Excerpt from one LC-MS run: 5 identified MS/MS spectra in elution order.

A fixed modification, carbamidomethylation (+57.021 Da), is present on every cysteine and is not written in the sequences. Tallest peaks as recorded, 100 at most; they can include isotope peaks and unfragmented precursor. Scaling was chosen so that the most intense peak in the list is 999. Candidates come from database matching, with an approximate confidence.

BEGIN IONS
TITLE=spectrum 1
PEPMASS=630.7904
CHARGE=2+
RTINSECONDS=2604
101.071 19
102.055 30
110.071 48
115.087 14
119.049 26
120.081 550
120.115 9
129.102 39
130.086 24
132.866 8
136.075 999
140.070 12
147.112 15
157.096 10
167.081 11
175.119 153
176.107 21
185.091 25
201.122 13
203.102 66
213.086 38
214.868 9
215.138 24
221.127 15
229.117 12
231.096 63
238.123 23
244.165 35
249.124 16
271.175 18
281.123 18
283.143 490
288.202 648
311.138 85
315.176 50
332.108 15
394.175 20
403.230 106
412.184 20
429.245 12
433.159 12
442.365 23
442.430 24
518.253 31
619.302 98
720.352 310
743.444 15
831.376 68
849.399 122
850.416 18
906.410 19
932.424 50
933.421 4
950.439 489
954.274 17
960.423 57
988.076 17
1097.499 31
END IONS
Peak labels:
ion	m/z
y1 +R	175.12
y2 +L	288.20
y3 +D	403.23
y4 +D	518.25
y5 +T	619.30
y6 +T	720.35
y7 +E	849.40
y8 +T	950.44
y9 +F	1097.50
b2 +YF	311.14
b3 +T	412.18
y2-NH3	271.18
y7-H2O	831.38
y8-H2O	932.42
b3-H2O	394.18
a2	283.14
int. TT-H2O	185.09
int. DL-CO	201.12
int. TT	203.10
int. TE-H2O	213.09
int. FT-CO	221.13
int. DL	229.12
int. TE	231.10
int. FT	249.12
int. TDD	332.11
int. TTDD	433.16
Imm-E	102.06
Imm-F	120.08
Imm-Y	136.08
y8-H2O isotope	933.42
Candidates, best first: {"YFTETTDDLR": 0.99}
Modified residues: none; Precursor error: -0.6 ppm

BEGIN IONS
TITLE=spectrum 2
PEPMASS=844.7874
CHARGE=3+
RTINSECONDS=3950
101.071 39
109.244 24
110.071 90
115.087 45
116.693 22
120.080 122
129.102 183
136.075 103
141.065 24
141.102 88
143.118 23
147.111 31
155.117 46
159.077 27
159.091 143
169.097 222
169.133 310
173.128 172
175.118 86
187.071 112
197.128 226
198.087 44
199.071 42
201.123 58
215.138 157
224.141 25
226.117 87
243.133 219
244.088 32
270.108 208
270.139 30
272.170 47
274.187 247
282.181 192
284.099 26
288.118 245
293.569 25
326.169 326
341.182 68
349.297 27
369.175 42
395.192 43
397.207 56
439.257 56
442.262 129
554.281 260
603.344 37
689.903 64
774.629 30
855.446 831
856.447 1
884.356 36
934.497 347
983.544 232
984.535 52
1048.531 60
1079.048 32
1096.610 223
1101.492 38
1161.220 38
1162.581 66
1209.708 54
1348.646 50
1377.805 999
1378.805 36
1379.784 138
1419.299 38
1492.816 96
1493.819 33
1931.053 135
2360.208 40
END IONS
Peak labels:
ion	m/z
y1 +R	175.12
y2 +P	272.17
y7	855.45
y8 +K	983.54
y9 +L	1096.61
y10 +L	1209.71
y12 +PA	1377.81
y13 +D	1492.82
y17	1931.05
b2 +AD	187.07
b3 +T	288.12
b3-H2O	270.11
b4-H2O	369.18
b20-H2O²⁺	984.54
a2	159.08
int. AP-CO	141.10
int. AP	169.10
int. PV-CO	169.13
int. TV-CO	173.13
int. PV	197.13
int. TV	201.12
int. QP	226.12
int. PAL	282.18
int. PVE	326.17
int. APVE	397.21
int. PVEL	439.26
int. PVELD	554.28
Imm-Q	101.07
Imm-F	120.08
y7 isotope	856.45
y12 isotope	1378.81
y13 isotope	1493.82
Candidates, best first: {"ADTVGSAPVELDPALLKPNPFQPR": 0.90}
Modified residues: none; Precursor error: +0.8 ppm
Probable co-eluting peptide: ELVWNNPAYLTDVR [z=2] - b2 243.13, y2 274.19, y5 603.34, y8 934.50, y9 1048.53, y10 1162.58

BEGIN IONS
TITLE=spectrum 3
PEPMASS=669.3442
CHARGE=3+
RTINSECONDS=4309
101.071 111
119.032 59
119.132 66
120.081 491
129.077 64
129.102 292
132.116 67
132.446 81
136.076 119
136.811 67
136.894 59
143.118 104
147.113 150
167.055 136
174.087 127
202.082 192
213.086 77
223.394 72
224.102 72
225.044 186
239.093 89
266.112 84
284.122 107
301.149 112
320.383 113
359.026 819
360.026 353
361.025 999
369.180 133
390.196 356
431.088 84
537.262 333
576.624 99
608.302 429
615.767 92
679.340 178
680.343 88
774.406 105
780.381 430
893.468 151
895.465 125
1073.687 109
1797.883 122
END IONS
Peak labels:
ion	m/z
y1 +K	147.11
y4 +GGE	390.20
y5 +F	537.26
y6 +A	608.30
y7 +A	679.34
y8 +T	780.38
y9 +L	893.47
b2 +NS	202.08
b3 +V	301.15
y1-H2O	129.10
b3-NH3	284.12
a2	174.09
Imm-Q	101.07
Imm-F	120.08
y7 isotope	680.34
Candidates, best first: {"NSVGGVETAQGILTAAFGGEK": 0.90}
Modified residues: none; Precursor error: -0.4 ppm

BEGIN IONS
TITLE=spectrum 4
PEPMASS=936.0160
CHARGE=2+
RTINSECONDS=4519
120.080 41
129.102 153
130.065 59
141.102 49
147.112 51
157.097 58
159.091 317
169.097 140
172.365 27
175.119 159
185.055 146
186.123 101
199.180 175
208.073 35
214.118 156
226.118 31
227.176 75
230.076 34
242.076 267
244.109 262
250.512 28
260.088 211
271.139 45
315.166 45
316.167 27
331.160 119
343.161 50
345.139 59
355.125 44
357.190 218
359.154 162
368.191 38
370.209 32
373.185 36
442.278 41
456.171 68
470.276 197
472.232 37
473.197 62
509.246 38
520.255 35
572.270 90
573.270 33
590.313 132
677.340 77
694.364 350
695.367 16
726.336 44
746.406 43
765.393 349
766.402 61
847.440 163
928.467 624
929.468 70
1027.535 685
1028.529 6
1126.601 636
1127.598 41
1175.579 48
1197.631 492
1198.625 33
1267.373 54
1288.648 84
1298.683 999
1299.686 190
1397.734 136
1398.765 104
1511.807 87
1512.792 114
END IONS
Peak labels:
ion	m/z
y1 +K	147.11
y5	590.31
y7 +GV	746.41
y8 +T	847.44
y11 +NDV	1175.58
y12 +I	1288.65
b2 +II	227.18
b4 +WG	470.28
y1-H2O	129.10
y4-NH3	472.23
a2	199.18
a4	442.28
Imm-W	159.09
Candidates, best first: {"IIWGIINDVTGVTNEVK": 0.90}
Modified residues: none; Precursor error: -1.4 ppm
Probable co-eluting peptide: DSGVNVTAVVYAPAFGFR [z=2] - y1 175.12, b3 260.09, b4 359.15, b5 473.20, b6 572.27, y6 694.36, y8 928.47, y9 1027.54, y10 1126.60, y11 1197.63, y12 1298.68, y14 1511.81

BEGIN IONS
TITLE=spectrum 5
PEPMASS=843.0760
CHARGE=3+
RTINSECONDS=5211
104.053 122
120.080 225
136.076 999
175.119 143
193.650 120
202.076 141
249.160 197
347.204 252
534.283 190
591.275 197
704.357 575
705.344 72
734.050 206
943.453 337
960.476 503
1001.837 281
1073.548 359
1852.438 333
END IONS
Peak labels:
ion	m/z
y1 +R	175.12
y3 +TA	347.20
y5 +ED	591.28
y6 +L	704.36
y8 +QQ	960.48
y9 +I	1073.55
b9-H2O	943.45
Imm-M	104.05
Imm-F	120.08
Imm-Y	136.08
Candidates, best first: {"LAFNALEDSAQMYIQQLEDTAR": 0.90}
Modified residues: none; Precursor error: +0.0 ppm

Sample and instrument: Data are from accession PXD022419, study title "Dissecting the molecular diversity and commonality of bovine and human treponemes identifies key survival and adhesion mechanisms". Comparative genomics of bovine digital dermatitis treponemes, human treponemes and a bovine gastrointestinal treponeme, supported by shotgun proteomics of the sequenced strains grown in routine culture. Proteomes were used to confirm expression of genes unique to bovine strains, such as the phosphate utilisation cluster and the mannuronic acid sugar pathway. Conditions of this sample: material: cell pellet. The proteins underwent trypsin digestion. The instrument was Q Exactive.